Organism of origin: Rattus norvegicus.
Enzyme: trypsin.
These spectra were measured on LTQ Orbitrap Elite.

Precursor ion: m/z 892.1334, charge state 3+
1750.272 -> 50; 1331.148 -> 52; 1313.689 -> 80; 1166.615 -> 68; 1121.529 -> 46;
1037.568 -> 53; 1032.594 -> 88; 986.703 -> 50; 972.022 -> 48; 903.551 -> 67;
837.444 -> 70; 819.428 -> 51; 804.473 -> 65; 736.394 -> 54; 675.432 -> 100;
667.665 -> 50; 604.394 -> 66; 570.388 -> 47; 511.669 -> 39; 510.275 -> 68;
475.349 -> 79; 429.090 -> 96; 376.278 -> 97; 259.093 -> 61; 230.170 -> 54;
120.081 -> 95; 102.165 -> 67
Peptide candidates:
  [TMT6plex]-NYASATLSEFLSEEVEAEVK[TMT6plex]: secure
PTMs: a TMT 6/10/11-plex tag on the N-terminus and a TMT 6/10/11-plex tag on K20
Calculated monoisotopic mass: 2673.3791 Da
Precursor error: -0.3 ppm
Explained intensity: 59%
Bond coverage: 12 of 19
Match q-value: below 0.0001
Peaks accounted for:
- y1, 376.28
- y2, 475.35
- y3, 604.39
- y4, 675.43
- y5, 804.47
- y6, 903.55
- y7, 1032.59
- y12++, 819.43
- b5, 736.39
- b6, 837.44
- b8, 1037.57
- b9, 1166.62
- b10, 1313.69
- immonium F, 120.08